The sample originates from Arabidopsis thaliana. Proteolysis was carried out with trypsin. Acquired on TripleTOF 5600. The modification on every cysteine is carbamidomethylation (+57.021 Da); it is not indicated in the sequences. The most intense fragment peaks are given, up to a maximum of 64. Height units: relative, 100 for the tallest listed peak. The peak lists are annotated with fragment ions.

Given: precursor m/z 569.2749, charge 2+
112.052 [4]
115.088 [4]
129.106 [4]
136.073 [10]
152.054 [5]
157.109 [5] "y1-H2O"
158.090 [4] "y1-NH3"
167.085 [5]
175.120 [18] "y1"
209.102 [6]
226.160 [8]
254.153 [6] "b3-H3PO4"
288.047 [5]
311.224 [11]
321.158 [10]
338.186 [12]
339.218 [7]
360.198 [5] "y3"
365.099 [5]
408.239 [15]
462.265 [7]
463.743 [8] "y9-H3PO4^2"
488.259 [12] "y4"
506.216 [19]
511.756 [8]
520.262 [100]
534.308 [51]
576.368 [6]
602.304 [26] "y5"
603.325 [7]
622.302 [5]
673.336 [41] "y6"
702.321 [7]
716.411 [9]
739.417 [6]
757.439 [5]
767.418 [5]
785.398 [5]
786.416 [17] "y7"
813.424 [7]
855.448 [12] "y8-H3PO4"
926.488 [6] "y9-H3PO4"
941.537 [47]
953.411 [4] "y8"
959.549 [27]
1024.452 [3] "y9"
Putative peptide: LAS[Phospho]LANQNAR
Chance of being right: 0.99
Molecular formula: C43H77N16O18P
Error: +1.2 ppm
Explained intensity: 28%
Bond coverage: 8 of 9
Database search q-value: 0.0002
Precursor neutral mass: 1136.535 Da